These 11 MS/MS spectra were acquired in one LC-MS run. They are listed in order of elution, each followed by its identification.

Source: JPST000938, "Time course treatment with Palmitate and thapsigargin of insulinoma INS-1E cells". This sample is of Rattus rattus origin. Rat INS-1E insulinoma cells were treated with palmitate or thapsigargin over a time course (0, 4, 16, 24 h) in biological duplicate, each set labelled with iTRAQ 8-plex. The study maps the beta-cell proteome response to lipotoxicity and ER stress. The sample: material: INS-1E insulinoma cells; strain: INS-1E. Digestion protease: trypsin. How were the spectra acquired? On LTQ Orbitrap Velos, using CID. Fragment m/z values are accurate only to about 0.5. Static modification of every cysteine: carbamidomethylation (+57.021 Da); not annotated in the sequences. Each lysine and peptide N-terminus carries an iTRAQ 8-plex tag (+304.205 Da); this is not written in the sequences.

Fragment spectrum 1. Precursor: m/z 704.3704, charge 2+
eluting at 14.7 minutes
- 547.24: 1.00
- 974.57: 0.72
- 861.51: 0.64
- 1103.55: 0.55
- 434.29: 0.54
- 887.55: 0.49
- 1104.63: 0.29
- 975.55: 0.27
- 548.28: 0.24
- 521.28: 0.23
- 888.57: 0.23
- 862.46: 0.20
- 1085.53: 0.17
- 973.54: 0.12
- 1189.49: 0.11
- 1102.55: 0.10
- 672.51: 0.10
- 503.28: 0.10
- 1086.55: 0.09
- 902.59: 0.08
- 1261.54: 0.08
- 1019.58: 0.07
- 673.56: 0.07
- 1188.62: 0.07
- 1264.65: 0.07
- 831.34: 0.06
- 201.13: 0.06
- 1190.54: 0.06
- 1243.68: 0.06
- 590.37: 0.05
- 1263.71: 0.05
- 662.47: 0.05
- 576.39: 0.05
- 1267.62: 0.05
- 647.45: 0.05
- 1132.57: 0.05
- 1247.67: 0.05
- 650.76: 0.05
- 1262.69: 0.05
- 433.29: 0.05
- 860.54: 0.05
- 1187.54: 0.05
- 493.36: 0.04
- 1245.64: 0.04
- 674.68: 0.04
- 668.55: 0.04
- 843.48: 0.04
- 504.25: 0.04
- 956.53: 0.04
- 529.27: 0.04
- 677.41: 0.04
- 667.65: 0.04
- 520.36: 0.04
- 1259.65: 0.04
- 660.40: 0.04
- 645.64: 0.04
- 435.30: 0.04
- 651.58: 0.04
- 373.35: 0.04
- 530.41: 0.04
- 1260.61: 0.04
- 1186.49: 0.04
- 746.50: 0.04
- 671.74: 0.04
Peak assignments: b1 434.29, b1 isotope 435.30, a2 493.36, b2-18 503.28, b2-18 isotope 504.25, b2 521.28, y5 547.24, y5 isotope 548.28, a3 590.37, y6 662.47, b4 746.50, b5-18 843.48, b5 861.51, b5 isotope 862.46, y8 887.55, y8 isotope 888.57, y9-18 956.53, y9 974.57, y9 isotope 975.55, b7 1019.58, b8 1132.57
First choice: ESPQDSAITR
Assignment confidence: near certain
Modifications: only the fixed ones

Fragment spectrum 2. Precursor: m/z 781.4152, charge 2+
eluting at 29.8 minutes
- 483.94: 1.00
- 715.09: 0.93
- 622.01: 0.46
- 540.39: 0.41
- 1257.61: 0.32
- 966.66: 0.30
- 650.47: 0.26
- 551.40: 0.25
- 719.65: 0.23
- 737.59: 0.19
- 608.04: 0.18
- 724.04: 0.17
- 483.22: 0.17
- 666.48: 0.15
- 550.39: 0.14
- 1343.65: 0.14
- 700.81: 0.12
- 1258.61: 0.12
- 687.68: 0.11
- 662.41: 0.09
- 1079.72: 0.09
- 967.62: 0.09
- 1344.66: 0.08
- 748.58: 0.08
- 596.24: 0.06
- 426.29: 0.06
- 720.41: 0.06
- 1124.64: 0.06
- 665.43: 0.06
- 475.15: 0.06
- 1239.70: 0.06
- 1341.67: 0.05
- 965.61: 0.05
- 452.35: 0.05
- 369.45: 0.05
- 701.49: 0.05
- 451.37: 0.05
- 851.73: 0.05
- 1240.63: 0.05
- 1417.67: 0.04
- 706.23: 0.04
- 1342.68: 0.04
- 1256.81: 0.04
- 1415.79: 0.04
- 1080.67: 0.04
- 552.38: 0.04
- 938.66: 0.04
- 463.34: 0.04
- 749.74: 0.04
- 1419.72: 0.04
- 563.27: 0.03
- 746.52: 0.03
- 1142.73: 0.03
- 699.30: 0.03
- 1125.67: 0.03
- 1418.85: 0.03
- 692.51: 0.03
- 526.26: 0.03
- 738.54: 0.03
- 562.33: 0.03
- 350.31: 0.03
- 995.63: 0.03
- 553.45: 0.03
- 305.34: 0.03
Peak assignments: y4 483.22, b4^2 540.39, y5 596.24, b5^2 622.01, b6^2 650.47, b7^2 715.09, b1 737.59, b1 isotope 738.54, b2 851.73, a3 938.66, b3 966.66, b3 isotope 967.62, b4 1079.72, b4 isotope 1080.67
First choice: KNDIYGED
Assignment confidence: near certain
Modifications: only the fixed ones

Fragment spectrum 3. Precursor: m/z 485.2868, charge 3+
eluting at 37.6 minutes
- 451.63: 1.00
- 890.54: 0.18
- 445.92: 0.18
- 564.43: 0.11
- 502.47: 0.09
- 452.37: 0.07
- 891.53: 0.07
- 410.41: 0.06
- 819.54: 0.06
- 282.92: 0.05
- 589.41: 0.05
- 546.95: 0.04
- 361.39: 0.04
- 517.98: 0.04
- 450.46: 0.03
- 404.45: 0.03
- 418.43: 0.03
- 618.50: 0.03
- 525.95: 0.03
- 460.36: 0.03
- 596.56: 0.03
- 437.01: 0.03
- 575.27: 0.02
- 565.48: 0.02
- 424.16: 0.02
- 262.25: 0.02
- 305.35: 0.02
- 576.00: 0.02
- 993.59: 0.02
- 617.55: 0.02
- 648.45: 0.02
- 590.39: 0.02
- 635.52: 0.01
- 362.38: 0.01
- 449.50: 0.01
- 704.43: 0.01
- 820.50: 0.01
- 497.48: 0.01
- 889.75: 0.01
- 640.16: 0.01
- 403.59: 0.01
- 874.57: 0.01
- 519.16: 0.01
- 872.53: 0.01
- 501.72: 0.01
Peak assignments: y2^2 282.92, b5^2 410.41, b6^2 445.92, y1 451.63, b7^2 502.47, y7^2 546.95, y2 564.43, y2 isotope 565.48, b3 589.41, b3 isotope 590.39, y3-17 618.50, b4 704.43, b5 819.54, b5 isotope 820.50, b6 890.54, b6 isotope 891.53
First choice: GNLDDALK
Assignment confidence: near certain
Modifications: only the fixed ones

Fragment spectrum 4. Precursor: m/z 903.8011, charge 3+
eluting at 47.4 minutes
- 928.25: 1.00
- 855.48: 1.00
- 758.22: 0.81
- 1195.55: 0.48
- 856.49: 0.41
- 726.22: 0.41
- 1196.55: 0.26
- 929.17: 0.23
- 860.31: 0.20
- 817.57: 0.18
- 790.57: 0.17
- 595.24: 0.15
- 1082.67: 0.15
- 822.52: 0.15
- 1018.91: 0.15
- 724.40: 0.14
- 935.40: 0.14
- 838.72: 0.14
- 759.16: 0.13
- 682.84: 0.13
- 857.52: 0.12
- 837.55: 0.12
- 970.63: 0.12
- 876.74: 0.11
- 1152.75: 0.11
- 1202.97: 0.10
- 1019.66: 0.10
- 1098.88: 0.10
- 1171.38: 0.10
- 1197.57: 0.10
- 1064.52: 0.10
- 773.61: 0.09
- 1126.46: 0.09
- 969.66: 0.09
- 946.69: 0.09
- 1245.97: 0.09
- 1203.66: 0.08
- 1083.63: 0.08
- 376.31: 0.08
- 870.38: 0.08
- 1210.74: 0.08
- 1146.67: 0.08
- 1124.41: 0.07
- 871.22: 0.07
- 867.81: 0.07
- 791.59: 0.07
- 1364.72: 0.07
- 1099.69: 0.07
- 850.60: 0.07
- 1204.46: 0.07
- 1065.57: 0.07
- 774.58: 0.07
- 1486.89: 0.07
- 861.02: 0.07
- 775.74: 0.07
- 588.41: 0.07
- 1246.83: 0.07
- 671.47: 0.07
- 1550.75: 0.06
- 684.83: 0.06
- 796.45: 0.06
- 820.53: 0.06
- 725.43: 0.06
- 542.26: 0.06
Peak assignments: b1 or y3 376.31, y6 671.47, b8^2 or y7 758.22, b5 822.52, y8 855.48, y8 isotope 856.49, b19^3 860.31, b12^2 928.25, b6 969.66, y9 970.63, b7 1082.67, b7 isotope 1083.63, y12 1195.55, y12 isotope 1196.55, a8 1486.89
First choice: AM[+15.9949]EGIFIKPGADPSTGHDEL
Assignment confidence: near certain
Modifications: oxidation on M2

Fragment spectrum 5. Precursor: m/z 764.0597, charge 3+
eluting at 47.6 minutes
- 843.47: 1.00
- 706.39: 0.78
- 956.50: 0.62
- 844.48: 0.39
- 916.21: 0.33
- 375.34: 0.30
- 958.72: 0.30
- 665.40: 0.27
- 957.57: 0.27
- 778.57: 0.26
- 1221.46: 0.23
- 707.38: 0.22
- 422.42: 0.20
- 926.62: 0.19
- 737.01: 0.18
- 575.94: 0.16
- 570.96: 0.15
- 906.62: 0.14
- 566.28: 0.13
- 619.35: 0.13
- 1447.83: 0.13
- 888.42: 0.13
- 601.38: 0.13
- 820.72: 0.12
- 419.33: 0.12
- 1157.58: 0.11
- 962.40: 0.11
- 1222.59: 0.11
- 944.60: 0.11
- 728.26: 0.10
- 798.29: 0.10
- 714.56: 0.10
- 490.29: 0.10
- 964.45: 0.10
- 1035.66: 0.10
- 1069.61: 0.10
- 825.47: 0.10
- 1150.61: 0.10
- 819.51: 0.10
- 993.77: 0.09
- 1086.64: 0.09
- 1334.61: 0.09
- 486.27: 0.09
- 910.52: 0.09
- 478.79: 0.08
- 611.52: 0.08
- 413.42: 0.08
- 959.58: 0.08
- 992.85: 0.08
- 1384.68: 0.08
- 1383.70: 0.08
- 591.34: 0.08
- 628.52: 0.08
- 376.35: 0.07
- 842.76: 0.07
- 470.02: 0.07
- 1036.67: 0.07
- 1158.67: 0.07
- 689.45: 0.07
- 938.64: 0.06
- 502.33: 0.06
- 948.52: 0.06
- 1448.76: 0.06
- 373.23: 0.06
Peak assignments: y3 375.34, y3 isotope 376.35, b1 419.33, y7^2 422.42, y8-18^2 470.02, y8^2 478.79, y4 490.29, b2 566.28, y10^2 570.96, y15^3 or b7^2 575.94, y5-18 601.38, b8^2 611.52, y5 619.35, y11^2 628.52, b3 665.40, y6-17 689.45, y6 706.39, y6 isotope 707.38, b4 778.57, y7-18 825.47, y7 843.47, y7 isotope 844.48, b5 906.62, y8 956.50, y8 isotope 957.57, b14^2 958.72, b6 1035.66, b6 isotope 1036.67, y9 1069.61, b7 1150.61, b9 1334.61, y12 1384.68, b10 1447.83, b10 isotope 1448.76
First choice: NM[+15.9949]VLQEDAILHSEDSLR
Assignment confidence: near certain
Modifications: oxidation on M2

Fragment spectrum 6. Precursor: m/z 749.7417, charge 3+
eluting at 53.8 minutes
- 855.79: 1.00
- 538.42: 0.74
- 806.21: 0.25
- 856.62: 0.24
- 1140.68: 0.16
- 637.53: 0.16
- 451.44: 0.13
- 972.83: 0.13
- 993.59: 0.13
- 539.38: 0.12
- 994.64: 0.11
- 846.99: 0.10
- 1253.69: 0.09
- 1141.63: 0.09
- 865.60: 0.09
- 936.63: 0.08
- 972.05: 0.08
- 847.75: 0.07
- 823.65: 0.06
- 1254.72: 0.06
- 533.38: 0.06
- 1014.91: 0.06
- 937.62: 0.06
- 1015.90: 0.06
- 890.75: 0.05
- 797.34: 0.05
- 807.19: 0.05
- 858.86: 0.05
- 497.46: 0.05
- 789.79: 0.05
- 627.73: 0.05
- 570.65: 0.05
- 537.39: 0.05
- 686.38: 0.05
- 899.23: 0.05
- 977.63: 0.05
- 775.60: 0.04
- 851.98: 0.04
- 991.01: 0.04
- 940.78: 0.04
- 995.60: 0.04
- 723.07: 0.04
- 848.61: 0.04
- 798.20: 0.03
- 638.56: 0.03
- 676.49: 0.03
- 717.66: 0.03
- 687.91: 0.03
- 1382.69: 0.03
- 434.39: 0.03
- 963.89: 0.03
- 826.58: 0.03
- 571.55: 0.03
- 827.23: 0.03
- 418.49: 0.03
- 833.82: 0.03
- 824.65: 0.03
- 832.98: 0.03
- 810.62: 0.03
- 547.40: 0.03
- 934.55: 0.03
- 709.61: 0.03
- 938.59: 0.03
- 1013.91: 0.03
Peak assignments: y1 451.44, y2 538.42, y2 isotope 539.38, b2 547.40, y3 637.53, y3 isotope 638.56, b3 676.49, b11^2 806.21, b4 823.65, b4 isotope 824.65, b12^2 855.79, y5 865.60, b5 936.63, b5 isotope 937.62, y6-17 977.63, b6 993.59, y6 994.64, y6 isotope 995.60, b7 1140.68, b7 isotope 1141.63, b8 1253.69
First choice: ELEM[+15.9949]IGFIENNVSK
Assignment confidence: near certain
Modifications: oxidation on M4

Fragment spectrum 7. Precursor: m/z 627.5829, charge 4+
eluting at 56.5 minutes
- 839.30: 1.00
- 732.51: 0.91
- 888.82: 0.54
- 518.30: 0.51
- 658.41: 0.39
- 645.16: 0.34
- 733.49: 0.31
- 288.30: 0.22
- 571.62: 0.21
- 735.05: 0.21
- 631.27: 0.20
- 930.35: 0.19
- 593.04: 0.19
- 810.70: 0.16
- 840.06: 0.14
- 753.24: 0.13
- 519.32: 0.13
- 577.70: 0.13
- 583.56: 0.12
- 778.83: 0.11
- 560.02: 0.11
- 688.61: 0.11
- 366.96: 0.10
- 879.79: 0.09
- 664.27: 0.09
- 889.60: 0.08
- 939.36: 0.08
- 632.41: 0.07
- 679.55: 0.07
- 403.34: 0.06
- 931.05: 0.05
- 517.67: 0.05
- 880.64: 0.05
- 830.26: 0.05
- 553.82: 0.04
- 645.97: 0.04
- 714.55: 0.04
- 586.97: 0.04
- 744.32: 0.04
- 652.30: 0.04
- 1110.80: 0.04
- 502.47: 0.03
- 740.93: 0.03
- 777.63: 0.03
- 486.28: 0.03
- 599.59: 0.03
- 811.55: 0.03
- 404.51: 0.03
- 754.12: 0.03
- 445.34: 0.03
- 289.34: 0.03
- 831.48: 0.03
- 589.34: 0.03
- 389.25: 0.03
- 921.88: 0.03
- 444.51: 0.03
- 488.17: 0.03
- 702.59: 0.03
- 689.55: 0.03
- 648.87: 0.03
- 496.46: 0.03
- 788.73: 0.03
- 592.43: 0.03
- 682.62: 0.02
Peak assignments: y2 288.30, y6^2 366.96, y3 403.34, y4 518.30, y4 isotope 519.32, b8^2 571.62, y16^3 577.70, b9^2 645.16, b10^2 688.61, y6-18 714.55, y6 732.51, y6 isotope 733.49, b11^2 753.24, b4 777.63, b12^2 810.70, b13^2 839.30, b14-18^2 879.79, b14^2 888.82, b15-18^2 or y17-18^2 930.35, b18^2 1110.80
First choice: VLIM[+15.9949]HGGLFSEDGVTLDDIR
Assignment confidence: near certain
Modifications: oxidation on M4

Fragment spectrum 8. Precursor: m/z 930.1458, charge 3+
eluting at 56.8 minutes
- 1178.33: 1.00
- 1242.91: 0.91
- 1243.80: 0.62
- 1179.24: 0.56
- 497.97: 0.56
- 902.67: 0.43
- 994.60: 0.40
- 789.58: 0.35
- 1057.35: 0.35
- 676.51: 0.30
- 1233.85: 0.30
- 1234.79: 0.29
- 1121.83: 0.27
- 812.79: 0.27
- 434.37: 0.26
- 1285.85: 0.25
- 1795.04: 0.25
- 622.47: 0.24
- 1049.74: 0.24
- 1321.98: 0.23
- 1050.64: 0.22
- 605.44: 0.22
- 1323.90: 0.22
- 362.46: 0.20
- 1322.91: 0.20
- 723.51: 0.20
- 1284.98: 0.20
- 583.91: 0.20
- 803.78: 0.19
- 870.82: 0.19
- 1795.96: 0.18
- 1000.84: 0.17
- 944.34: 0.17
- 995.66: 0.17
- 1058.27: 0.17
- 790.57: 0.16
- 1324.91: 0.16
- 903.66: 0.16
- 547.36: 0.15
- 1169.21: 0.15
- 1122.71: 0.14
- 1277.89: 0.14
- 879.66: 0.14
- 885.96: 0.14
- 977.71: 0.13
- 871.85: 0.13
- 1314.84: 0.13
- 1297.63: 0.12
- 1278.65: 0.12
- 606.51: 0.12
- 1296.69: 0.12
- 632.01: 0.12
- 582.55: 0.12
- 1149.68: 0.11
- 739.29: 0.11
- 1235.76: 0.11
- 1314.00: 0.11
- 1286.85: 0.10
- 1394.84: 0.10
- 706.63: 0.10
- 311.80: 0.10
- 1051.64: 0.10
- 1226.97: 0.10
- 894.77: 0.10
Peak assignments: y5^2 311.80, y6^2 362.46, b1 434.37, y9^2 497.97, b2 547.36, y11^2 583.91, y5-17 605.44, y5 622.47, b3 676.51, y6 723.51, b4 789.58, b4 isotope 790.57, y16^2 870.82, b5 902.67, b5 isotope 903.66, y17^2 944.34, y9-17 977.71, y9 994.60, y9 isotope 995.66, y18^2 1000.84, b6 1049.74, y19^2 1057.35, y20^2 1121.83, y11-17 1149.68, y21-18^2 1169.21, y21^2 1178.33, y13 or b9 1394.84, b13 1795.04, b13 isotope 1795.96
First choice: ELELLFGCQVEGDAAETPPRPR
Assignment confidence: near certain
Modifications: only the fixed ones

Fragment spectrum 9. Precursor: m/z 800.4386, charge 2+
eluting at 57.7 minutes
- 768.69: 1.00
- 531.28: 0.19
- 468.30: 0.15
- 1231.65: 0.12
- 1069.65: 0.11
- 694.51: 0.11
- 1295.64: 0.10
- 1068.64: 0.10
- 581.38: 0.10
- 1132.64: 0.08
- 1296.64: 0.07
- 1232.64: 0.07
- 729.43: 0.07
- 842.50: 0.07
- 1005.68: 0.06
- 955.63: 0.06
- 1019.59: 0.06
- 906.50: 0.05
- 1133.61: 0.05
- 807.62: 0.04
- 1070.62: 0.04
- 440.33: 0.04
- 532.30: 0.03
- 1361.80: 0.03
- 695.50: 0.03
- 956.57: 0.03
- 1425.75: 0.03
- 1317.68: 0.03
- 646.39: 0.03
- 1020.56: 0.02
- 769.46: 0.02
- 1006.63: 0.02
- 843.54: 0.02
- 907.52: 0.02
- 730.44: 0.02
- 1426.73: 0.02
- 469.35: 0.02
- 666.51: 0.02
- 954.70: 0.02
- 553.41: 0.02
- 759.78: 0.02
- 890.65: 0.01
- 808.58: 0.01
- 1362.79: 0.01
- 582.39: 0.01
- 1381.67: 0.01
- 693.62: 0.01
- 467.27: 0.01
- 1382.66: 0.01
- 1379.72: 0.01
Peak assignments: a1 440.33, b1 468.30, b1 isotope 469.35, y4 531.28, y4 isotope 532.30, a2 553.41, b2 581.38, b2 isotope 582.39, y5 646.39, a3 666.51, b3 694.51, b3 isotope 695.50, b4 807.62, b4 isotope 808.58, y7 906.50, y7 isotope 907.52, y8 1019.59, y8 isotope 1020.56, b6 1069.65, b6 isotope 1070.62, y9 1132.64, y9 isotope 1133.61, b9 1425.75, b9 isotope 1426.73
First choice: YLLLM[+15.9949]DLQDR
Assignment confidence: near certain
Modifications: oxidation on M5

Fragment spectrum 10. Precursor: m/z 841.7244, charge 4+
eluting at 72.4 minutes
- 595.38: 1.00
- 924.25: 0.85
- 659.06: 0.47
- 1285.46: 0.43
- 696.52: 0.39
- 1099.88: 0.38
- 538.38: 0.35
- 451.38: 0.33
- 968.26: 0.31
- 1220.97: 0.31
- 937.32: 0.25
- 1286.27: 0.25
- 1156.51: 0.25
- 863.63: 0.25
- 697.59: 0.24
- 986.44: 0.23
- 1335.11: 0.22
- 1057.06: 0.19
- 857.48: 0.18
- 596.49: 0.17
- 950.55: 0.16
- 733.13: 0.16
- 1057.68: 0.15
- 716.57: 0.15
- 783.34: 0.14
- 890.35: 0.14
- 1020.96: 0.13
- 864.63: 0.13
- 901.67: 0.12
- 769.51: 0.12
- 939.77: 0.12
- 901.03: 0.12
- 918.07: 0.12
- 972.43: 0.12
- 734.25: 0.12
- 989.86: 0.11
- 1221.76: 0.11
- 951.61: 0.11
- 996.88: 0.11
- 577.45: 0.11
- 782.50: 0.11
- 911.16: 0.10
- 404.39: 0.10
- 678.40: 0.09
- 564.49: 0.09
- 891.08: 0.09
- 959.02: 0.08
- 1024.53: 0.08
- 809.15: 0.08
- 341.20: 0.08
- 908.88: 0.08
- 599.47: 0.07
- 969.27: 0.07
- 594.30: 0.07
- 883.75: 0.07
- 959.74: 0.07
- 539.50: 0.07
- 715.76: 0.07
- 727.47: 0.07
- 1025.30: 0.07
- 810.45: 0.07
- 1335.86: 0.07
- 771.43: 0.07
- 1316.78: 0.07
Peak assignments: b1 404.39, y1 451.38, y2 538.38, y2 isotope 539.50, y3-18 577.45, y3 595.38, y3 isotope 596.49, b9^2 659.06, y4 696.52, b4 716.57, y11^2 733.13, y12^2 782.50, y13-18^2 809.15, b5 863.63, b5 isotope 864.63, y23^3 883.75, b15^2 901.03, y16^2 939.77, b16^2 950.55, y17-18^2 959.02, y17^2 968.26, b17^2 986.44, y18^2 1024.53, b7-18 1057.68, b19^2 1099.88, b20^2 1156.51, b21^2 1220.97, b22^2 1285.46, b9 1316.78, b23^2 1335.11
First choice: VALQFPDQLLGDAGAVAARLEEVTGSK
Assignment confidence: near certain
Modifications: only the fixed ones

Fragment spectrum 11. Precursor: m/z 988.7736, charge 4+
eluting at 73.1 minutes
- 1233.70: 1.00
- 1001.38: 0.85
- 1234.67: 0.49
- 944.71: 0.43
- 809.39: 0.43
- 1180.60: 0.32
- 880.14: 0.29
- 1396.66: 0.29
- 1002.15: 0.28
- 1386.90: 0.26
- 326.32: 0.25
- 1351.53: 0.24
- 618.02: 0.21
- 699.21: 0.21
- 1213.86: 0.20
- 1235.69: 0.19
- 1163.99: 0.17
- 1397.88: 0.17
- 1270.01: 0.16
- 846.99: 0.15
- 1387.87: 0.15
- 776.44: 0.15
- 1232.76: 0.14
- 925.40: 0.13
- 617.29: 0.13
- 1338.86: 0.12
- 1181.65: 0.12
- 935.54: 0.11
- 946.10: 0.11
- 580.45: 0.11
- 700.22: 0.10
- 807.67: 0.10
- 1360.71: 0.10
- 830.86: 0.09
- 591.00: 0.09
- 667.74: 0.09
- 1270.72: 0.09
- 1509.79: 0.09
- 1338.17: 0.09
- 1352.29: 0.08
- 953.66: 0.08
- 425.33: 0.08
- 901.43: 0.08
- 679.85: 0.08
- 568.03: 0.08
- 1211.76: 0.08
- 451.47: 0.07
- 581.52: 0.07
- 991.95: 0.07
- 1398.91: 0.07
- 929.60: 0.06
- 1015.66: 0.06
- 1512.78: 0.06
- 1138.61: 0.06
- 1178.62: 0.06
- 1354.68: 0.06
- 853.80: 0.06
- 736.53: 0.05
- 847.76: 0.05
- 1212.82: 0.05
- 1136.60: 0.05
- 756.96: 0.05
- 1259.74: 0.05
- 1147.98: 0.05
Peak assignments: y1 451.47, y2 580.45, b10^2 591.00, y7^2 617.29, y8^2 699.21, b5 736.53, b6 807.67, y4-17 809.39, b16-18^2 880.14, b7 935.54, b17-18^2 944.71, b17^2 953.66, b18-18^2 1001.38, y6 1136.60, y16^2 1138.61, b10 1180.60, b10 isotope 1181.65, y17^2 1211.76, y7 1233.70, y7 isotope 1234.67, b11-18 1259.74, y20^2 1338.17, b24^2 1360.71, y21^2 1386.90, y8 1396.66, y9 1509.79, b14-18 1512.78
First choice: AAM[+15.9949]AAAQSGTPGPVFVELPLDVLYPYFM[+15.9949]VEK
Assignment confidence: very likely
Modifications: oxidation on M3 and oxidation on M28